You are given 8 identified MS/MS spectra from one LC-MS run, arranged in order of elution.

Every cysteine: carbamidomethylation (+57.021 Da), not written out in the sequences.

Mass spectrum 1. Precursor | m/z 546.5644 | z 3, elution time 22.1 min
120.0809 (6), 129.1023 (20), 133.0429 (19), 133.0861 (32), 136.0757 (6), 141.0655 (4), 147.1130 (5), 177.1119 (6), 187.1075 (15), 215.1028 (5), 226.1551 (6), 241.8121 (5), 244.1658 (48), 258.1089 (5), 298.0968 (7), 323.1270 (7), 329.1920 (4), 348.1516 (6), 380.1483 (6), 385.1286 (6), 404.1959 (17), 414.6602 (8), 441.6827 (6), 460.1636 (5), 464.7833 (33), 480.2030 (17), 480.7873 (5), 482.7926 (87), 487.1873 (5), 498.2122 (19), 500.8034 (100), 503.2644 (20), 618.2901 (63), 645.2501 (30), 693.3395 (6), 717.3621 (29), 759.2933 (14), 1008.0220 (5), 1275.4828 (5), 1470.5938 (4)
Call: CHSIM[Oxidation]NCVDVCPK picked at isotope +2
Estimated probability: 99%
Peak identities: 129.1023 is y1-H2O | 133.0429 is a1 | 147.1130 is y1 | 187.1075 is int VD-CO | 215.1028 is int VD | 226.1551 is y2-H2O | 244.1658 is y2 | 298.0968 is b2 | 323.1270 is b5^2 | 380.1483 is b6^2 | 385.1286 is b3 | 404.1959 is y3 | 460.1636 is b7^2 | 480.2030 is b4-H2O | 498.2122 is b4 | 503.2644 is y4 | 618.2901 is y5 | 645.2501 is b5 | 717.3621 is y6 | 759.2933 is b6

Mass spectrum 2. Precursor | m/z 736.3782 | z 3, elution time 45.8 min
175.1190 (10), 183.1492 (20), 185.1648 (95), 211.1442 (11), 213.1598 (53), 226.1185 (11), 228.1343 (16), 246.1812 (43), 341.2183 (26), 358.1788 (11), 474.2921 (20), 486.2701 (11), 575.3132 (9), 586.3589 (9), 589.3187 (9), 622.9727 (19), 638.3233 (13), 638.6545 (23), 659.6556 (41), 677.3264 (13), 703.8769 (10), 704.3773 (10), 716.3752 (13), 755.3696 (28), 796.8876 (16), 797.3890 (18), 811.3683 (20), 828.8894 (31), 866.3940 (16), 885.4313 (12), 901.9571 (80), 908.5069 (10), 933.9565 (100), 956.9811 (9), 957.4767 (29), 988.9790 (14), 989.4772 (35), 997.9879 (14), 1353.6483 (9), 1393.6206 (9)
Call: IVQPIM[Oxidation]GVQFW[Dioxidation]RDDVEVK
Estimated probability: 85%
Peak identities: 183.1492 is int PI-CO | 185.1648 is a2 | 211.1442 is int PI | 213.1598 is b2 | 226.1185 is int QP | 228.1343 is int VQ | 246.1812 is y2 | 341.2183 is b3 | 358.1788 is int PIM[Oxidation] | 474.2921 is y4 | 589.3187 is y5 | 622.9727 is y15^3 | 677.3264 is y10^2 | 755.3696 is y12^2 | 796.8876 is y13-CH4SO^2 | 797.3890 is y13-CH4SO^2 iso1 | 828.8894 is y13^2 | 885.4313 is y14^2 | 901.9571 is y15-CH4SO^2 | 933.9565 is y15^2 | 988.9790 is y16-H2O^2 | 989.4772 is y16-NH3^2 | 997.9879 is y16^2 | 1353.6483 is y10

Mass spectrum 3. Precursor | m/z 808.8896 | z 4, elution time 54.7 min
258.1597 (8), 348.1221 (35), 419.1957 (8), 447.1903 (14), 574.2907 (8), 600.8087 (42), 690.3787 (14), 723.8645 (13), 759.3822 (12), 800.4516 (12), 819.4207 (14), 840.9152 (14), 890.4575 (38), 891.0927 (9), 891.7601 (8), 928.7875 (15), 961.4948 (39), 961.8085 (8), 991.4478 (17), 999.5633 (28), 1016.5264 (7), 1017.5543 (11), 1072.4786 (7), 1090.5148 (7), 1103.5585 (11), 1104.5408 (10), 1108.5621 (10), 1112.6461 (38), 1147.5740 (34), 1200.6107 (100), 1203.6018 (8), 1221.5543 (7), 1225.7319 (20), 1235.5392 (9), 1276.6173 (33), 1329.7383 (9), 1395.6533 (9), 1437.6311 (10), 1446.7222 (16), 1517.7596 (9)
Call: TDMVIFRENSEDIYAGIEWAAESEQAKK picked at isotope +2
Estimated probability: 90%
Peak identities: 348.1221 is b3 | 419.1957 is a4 | 447.1903 is b4 | 574.2907 is y10^2 | 690.3787 is y6 | 723.8645 is y13^2 | 759.3822 is y14^2 | 819.4207 is y7 | 840.9152 is y15^2 | 890.4575 is y8 | 891.0927 is y23^3 | 928.7875 is y24^3 | 961.4948 is y9 | 961.8085 is y25^3 | 1147.5740 is y10 | 1276.6173 is y11 | 1437.6311 is b12 | 1446.7222 is y13 | 1517.7596 is y14

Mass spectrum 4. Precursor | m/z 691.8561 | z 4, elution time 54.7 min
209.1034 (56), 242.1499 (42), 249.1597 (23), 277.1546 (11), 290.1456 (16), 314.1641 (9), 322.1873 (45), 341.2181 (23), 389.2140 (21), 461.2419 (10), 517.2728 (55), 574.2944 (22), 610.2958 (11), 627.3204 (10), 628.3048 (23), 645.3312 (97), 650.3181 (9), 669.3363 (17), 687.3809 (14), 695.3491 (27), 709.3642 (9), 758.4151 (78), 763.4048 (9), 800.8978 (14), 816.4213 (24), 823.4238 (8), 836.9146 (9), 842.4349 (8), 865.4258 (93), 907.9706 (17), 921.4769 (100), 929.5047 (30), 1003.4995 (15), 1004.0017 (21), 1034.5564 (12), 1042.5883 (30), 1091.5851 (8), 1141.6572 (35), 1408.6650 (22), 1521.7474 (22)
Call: HALPSYLNADHLGPWGIYLQQVDR picked at isotope +1
Estimated probability: 99%
Peak identities: 209.1034 is b2 | 242.1499 is int LQ | 249.1597 is int YL-CO | 277.1546 is int YL | 290.1456 is y2 | 314.1641 is y5-H2O^2 | 322.1873 is b3 | 389.2140 is y3 | 461.2419 is y7^2 | 517.2728 is y4 | 610.2958 is b11^2 | 627.3204 is y5-H2O | 628.3048 is y5-NH3 | 645.3312 is y5 | 669.3363 is b6 | 695.3491 is b13^2 | 758.4151 is y6 | 836.9146 is b15^2 | 865.4258 is b16^2 | 921.4769 is y7 | 1003.4995 is b18^2 | 1004.0017 is b18^2 iso1 | 1034.5564 is y8 | 1091.5851 is y9

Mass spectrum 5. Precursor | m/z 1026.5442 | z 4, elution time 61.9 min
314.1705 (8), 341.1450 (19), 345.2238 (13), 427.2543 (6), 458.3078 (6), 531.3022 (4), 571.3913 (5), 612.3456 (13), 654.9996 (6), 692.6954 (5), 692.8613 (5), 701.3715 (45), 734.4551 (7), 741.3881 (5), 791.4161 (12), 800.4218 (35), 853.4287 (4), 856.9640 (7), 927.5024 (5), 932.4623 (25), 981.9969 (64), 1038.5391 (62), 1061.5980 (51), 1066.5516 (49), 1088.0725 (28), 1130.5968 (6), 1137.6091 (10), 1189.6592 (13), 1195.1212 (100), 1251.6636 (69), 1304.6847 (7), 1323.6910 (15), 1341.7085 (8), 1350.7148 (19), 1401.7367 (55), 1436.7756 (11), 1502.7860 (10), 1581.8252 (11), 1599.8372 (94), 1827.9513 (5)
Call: AGLRVDEPIDPAREGETGVLVVDLPTPDQPTEYLLGLR picked at isotope +2
Estimated probability: 99%
Peak identities: 314.1705 is int VVD | 341.1450 is int PDQ | 345.2238 is y3 | 427.2543 is int LVVD | 458.3078 is y4 | 531.3022 is y9^2 | 571.3913 is y5 | 612.3456 is b6 | 654.9996 is b19^3 | 692.6954 is b20^3 | 692.8613 is y12-NH3^2 | 701.3715 is y12^2 | 734.4551 is y6 | 741.3881 is b7 | 791.4161 is y14-H2O^2 | 800.4218 is y14^2 | 853.4287 is b16^2 | 856.9640 is y15^2 | 932.4623 is b18^2 | 981.9969 is b19^2 | 1038.5391 is b20^2 | 1061.5980 is y9 | 1066.5516 is b10 | 1088.0725 is b21^2 | 1137.6091 is b22^2 | 1189.6592 is y10 | 1195.1212 is b23^2 | 1251.6636 is b24^2 | 1304.6847 is y11 | 1341.7085 is b26-H2O^2 | 1350.7148 is b26^2 | 1401.7367 is y12 | 1502.7860 is y13 | 1581.8252 is y14-H2O | 1599.8372 is y14 | 1827.9513 is y16

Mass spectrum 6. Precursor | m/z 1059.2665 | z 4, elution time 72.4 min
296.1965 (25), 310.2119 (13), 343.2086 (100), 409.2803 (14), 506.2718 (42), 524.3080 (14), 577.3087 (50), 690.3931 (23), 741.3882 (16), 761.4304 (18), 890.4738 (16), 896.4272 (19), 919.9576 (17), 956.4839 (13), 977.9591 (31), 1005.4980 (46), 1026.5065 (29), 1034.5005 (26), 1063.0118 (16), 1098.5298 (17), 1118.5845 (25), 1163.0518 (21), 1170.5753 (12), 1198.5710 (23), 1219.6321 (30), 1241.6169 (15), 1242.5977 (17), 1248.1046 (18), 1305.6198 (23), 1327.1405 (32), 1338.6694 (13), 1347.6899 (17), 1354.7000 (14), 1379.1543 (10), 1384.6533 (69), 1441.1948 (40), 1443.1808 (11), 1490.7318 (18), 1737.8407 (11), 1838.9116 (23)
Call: LRENLDYHNFM[Oxidation]LTQYLGAEAVDFQQTLDEALAYAPR picked at isotope +2
Estimated probability: 99%
Peak identities: 343.2086 is y3 | 506.2718 is y4 | 577.3087 is y5 | 690.3931 is y6 | 741.3882 is b6 | 761.4304 is y7 | 890.4738 is y8 | 896.4272 is b14^2 | 977.9591 is b15^2 | 1005.4980 is y9 | 1034.5005 is b16^2 | 1063.0118 is b17^2 | 1098.5298 is b18^2 | 1118.5845 is y10 | 1163.0518 is b19^2 | 1198.5710 is b20^2 | 1219.6321 is y11 | 1248.1046 is b21^2 | 1305.6198 is b22^2 | 1327.1405 is y24-NH3^2 | 1347.6899 is y12 | 1379.1543 is b23^2 | 1443.1808 is b24^2 | 1737.8407 is y15

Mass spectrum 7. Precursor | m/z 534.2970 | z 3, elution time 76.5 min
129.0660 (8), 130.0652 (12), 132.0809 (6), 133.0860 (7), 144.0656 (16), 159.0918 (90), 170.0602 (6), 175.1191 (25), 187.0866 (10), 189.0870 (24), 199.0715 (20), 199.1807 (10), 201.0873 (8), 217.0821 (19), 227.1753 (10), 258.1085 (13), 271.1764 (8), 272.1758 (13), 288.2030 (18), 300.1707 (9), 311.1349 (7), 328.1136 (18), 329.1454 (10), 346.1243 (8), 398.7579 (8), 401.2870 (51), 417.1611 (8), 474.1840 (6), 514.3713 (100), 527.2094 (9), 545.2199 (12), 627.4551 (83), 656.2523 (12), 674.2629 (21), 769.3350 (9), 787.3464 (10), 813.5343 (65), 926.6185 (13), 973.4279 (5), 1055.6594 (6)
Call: DTEAGAEIWLLLIR picked at isotope +1
Estimated probability: 99%
Peak identities: 129.0660 is int AG | 159.0918 is immonium W | 175.1191 is y1 | 189.0870 is a2 | 199.0715 is b2-H2O | 199.1807 is int LL-CO | 201.0873 is int EA | 217.0821 is b2 | 227.1753 is int LL | 258.1085 is int EAG | 271.1764 is y2-NH3 | 272.1758 is int IW-CO | 288.2030 is y2 | 300.1707 is int IW | 328.1136 is b3-H2O | 329.1454 is int EAGA | 346.1243 is b3 | 398.7579 is y6-NH3^2 | 401.2870 is y3 | 417.1611 is b4 | 474.1840 is b5 | 514.3713 is y4 | 527.2094 is b6-H2O | 545.2199 is b6 | 627.4551 is y5 | 656.2523 is b7-H2O | 674.2629 is b7 | 769.3350 is b8-H2O | 787.3464 is b8 | 813.5343 is y6 | 926.6185 is y7 | 973.4279 is b9 | 1055.6594 is y8

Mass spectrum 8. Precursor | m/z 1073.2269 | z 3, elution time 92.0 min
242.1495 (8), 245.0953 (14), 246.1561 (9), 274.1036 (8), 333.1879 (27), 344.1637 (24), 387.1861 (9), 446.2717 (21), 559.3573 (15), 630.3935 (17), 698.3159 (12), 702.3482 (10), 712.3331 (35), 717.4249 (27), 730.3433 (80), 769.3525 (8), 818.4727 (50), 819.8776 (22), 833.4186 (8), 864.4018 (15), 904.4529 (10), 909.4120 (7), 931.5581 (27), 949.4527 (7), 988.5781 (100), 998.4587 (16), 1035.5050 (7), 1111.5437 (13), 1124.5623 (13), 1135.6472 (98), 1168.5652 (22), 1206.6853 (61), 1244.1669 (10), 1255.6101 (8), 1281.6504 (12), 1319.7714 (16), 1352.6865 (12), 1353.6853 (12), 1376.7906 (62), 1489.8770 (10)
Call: EGSLPM[Oxidation]VPPTVMGDATGALGLAFGITSAILSAR picked at isotope +1
Estimated probability: 99%
Peak identities: 242.1495 is int GAL | 245.0953 is int PM[Oxidation] | 246.1561 is y2 | 274.1036 is b3 | 333.1879 is y3 | 344.1637 is int PM[Oxidation]V | 387.1861 is b4 | 446.2717 is y4 | 559.3573 is y5 | 630.3935 is y6 | 702.3482 is a7 | 712.3331 is b7-H2O | 717.4249 is y7 | 730.3433 is b7 | 818.4727 is y8 | 931.5581 is y9 | 988.5781 is y10 | 1124.5623 is b11 | 1135.6472 is y11 | 1206.6853 is y12 | 1244.1669 is y26^2 | 1255.6101 is b12 | 1319.7714 is y13 | 1376.7906 is y14 | 1489.8770 is y15

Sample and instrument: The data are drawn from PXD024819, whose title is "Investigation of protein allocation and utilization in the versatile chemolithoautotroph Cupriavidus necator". The sample was taken from Cupriavidus necator H16. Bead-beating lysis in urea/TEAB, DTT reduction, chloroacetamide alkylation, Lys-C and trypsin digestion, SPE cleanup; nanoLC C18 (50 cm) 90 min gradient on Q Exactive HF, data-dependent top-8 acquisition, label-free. Sample conditions: strain: H16 (DSM 428); genome: GCA_000009285.2; material: whole cells; setting: chemostat steady state; medium: minimal medium, ammonium limitation (fructose carbon source); dilution rate: 0.20 per hour. Cleavage enzyme: trypsin. Recorded with HCD fragmentation (instrument: Q Exactive HF).